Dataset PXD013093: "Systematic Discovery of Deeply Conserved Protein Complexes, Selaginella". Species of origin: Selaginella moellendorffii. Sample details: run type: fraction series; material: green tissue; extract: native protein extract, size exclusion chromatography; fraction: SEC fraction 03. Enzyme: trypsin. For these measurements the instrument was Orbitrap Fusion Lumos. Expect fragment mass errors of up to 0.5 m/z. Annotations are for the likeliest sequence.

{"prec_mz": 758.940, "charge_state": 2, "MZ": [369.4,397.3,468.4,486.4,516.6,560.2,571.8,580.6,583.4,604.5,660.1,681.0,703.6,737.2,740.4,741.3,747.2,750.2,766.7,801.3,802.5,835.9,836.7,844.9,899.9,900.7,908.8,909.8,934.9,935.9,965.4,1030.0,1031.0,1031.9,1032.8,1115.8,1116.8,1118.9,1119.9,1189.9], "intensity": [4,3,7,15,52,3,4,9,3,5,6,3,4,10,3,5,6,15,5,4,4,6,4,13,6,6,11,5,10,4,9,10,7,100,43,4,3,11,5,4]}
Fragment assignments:
766.7  y_8
934.9  y_10
1031.9  y_11
516.6  y_11++
1118.9  y_12
560.2  y_12++
1189.9  y_13
660.1  y_14++
486.4  b_5
583.4  b_6
580.6  y_6-H2O
468.4  b_5-H2O
750.2  p-H2O++
935.9  y_10 iso1
1032.8  y_11 iso1
1119.9  y_12 iso1
Ranked matches:
1. VVEASPPAPAPIVAAK, probability 0.90
Molecular formula: C70H117N17O20
Calculated monoisotopic mass: 1515.8661 Da
Bond coverage: 6 of 15
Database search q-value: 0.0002
Protein match: Rhodanese domain-containing protein (SELMODRAFT_441569, D8RKQ7)